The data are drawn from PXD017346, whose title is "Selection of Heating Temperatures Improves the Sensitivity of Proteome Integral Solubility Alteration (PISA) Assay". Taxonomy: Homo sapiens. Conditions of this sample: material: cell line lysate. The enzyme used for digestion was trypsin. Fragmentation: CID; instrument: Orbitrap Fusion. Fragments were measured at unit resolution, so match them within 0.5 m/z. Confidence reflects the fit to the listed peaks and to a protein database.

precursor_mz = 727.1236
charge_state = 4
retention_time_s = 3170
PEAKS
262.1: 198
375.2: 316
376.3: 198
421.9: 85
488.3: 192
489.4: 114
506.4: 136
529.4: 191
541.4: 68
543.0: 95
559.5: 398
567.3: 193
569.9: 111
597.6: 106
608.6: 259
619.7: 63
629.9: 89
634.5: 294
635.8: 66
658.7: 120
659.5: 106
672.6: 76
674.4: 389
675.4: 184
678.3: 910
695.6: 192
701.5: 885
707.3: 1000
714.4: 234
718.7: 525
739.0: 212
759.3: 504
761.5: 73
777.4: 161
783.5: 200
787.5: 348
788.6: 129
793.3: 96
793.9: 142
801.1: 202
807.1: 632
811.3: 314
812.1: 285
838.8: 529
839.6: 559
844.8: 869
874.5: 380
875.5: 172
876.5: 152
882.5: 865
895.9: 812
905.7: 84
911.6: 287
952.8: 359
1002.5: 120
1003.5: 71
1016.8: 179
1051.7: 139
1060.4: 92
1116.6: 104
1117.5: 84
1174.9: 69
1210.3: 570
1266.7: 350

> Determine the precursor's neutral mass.
2904.465 Da, where the mass equals 4 times (m/z − 1.00728).

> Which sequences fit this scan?
(+229.16)-REDIVNQMTEAC(+57.02)LNQSLDALLSR - 0.99

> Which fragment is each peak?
[(895.9, "b13²⁺"), (838.8, "b12²⁺"), (759.3, "b11²⁺"), (559.5, "y5"), (674.4, "y6"), (874.5, "y8"), (952.8, "b14²⁺"), (787.5, "y7"), (375.2, "y3"), (911.6, "y16²⁺"), (608.6, "b8²⁺"), (262.1, "y2"), (695.6, "y12²⁺"), (488.3, "y4"), (675.4, "y6 13C"), (1016.8, "b15²⁺"), (875.5, "y8 13C"), (788.6, "y7 13C"), (1002.5, "y9"), (1116.6, "y10"), (543.0, "b7²⁺"), (1060.4, "b16²⁺"), (421.9, "b5²⁺"), (1117.5, "y10 13C"), (1003.5, "y9 13C"), (541.4, "y5-H2O")]

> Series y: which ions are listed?
y2, y3, y4, y5, y6, y7, y8, y9, y10, y12 and y16.

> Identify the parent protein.
Receptor-interacting serine/threonine-protein kinase 2 (RIPK2, O43353), residues 444 to 466.